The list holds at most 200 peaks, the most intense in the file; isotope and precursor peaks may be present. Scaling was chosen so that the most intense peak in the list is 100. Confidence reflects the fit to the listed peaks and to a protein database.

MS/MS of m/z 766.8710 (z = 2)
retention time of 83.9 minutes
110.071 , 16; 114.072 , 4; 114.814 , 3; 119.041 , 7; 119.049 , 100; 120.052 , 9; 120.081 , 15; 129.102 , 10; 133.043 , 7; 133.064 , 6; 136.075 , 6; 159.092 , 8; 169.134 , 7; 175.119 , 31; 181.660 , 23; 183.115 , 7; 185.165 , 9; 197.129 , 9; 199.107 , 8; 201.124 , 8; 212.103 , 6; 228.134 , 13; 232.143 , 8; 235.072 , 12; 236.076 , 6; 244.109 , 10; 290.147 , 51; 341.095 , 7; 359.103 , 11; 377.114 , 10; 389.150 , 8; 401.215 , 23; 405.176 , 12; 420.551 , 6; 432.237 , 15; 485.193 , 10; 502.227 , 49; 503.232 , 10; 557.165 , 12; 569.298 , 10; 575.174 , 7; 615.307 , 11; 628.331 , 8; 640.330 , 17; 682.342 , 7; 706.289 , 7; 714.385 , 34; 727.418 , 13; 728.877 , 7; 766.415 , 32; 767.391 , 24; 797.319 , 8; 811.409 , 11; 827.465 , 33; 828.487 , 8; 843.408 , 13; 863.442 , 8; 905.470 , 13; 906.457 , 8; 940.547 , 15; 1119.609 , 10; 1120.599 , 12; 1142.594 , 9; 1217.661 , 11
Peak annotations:
175.119,y1+
290.147,y2+
405.176,y3+
502.227,y4+
615.307,y5+
714.385,y6+
827.465,y7+
940.547,y8+
377.114,b3+
359.103,b3-H2O+
575.174,b5-H2O+
133.043,immonium C(cam)
503.232,y4+ iso1
Peptide call: ESC[Carbamidomethyl]DTLIVIPN[Deamidated]DR
How sure: 0.99
Monoisotopic mass: 1531.7188 Da
Error: +5.6 ppm
Share of listed intensity explained: 31%
Backbone bonds with an ion: 9 of 12
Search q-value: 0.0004
Neutral mass: 1531.727 Da

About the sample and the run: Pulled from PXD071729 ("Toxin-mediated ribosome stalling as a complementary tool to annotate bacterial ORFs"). Taxon: Mycobacterium tuberculosis H37Rv. Protease for the digest: trypsin. Instrument = Orbitrap Eclipse.